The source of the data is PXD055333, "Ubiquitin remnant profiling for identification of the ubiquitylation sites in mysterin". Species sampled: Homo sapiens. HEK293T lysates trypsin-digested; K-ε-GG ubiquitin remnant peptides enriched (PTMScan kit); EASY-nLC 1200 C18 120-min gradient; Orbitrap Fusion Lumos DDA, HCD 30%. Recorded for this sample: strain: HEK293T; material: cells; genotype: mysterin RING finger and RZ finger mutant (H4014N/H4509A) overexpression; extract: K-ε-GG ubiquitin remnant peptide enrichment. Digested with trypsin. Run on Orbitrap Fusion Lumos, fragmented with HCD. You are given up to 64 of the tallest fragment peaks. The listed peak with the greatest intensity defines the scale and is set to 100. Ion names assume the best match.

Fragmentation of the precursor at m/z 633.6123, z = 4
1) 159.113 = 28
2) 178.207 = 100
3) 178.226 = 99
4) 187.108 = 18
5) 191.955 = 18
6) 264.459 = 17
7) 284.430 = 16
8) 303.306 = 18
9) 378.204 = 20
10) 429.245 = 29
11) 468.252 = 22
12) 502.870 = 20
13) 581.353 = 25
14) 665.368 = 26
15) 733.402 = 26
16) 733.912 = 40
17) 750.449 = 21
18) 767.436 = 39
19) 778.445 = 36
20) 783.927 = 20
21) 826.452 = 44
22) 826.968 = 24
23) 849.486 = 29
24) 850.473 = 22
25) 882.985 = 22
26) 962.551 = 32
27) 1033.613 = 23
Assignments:
* 159.113 = a2
* 187.108 = b2
* 429.245 = b3
* 665.368 = y6
* 733.402 = y14++
* 767.436 = b6
* 778.445 = y7
* 826.452 = y16++
* 849.486 = y8
* 882.985 = y17++
* 962.551 = y9
* 1033.613 = y10
Hits:
#1 SVK[GG]PQILSVFGDIALAIGGEFKK (confidence 0.90)
Modified residues: a diglycine remnant of ubiquitin on K3; Formula: C117H191N29O33; Calculated mass: 2530.4159 Da; Mass error: +1.7 ppm; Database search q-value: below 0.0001; Species: Homo sapiens; Neutral mass: 2530.420 Da